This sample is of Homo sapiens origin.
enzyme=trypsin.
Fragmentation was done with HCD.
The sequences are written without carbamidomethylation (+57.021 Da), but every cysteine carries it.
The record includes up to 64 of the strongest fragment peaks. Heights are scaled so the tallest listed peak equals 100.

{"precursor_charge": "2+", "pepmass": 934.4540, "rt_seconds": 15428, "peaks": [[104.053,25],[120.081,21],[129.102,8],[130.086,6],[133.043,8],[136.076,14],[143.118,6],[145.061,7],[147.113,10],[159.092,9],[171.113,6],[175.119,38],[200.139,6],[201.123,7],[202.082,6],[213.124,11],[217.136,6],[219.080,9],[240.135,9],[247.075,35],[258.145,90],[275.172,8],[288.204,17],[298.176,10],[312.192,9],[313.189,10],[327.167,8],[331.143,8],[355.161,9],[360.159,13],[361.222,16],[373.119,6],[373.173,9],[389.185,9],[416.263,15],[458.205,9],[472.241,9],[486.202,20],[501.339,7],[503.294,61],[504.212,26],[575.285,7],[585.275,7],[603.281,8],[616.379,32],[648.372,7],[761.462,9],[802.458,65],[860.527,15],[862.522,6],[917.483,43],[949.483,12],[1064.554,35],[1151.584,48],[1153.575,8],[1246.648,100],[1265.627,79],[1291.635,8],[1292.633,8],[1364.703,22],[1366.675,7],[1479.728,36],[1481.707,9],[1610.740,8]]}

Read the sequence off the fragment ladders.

With m/z 934.4540 and charge 2+, the precursor has a neutral mass of 1866.893 Da.

y ions: C-terminus first, starting mass water plus a proton (19.018):
y1 175.119: +156.101 = R
y2 288.204: +113.085 = L/I
y3 416.263: +128.059 = Q
y4 503.294: +87.031 = S
y5 616.379: +113.085 = L/I
y6 802.458: +186.079 = W
y7 917.483: +115.025 = D
y8 1064.554: +147.071 = F
y9 1151.584: +87.030 = S
y10 1265.627: +114.043 = N
y11 1364.703: +99.076 = V
y12 1479.728: +115.025 = D
From the last y ion up to MH+: 388.17 = a stretch that the mass alone does not identify

b ions read from the N-terminal end; the starting point is a proton (1.007):
b2 145.061: +144.054 = a gap, perhaps G + S
b3 258.145: +113.084 = L/I
b4 389.185: +131.040 = M
b5 504.212: +115.027 = D
b6 603.281: +99.069 = V

Partial sequence: [144.054 Da]LMDVNSFDWLSQLR. Read L as L or I.

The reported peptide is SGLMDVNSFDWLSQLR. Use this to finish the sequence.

144.054 Da is SG, whose residues add up to 144.053.
Its calculated mass is 1866.893 Da, and the precursor gives 1866.893.

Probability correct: 99%
Ions assigned:
imm M: 104.05
imm F: 120.08
int(GL-CO): 143.12
b2: 145.06
imm W: 159.09
int(GL): 171.11
y1: 175.12
int(LS): 201.12
int(NS): 202.08
int(MD-CO): 219.08
b3-H2O: 240.14
int(MD): 247.08
b3: 258.15
y2: 288.20
int(LMD): 360.16
b4: 389.19
y3: 416.26
b5-H2O: 486.20
y4: 503.29
b5: 504.21
a6: 575.29
b6-H2O: 585.28
b6: 603.28
y5: 616.38
y6: 802.46
y7: 917.48
y8: 1064.55
y9: 1151.58
y10: 1265.63
y11: 1364.70
y12: 1479.73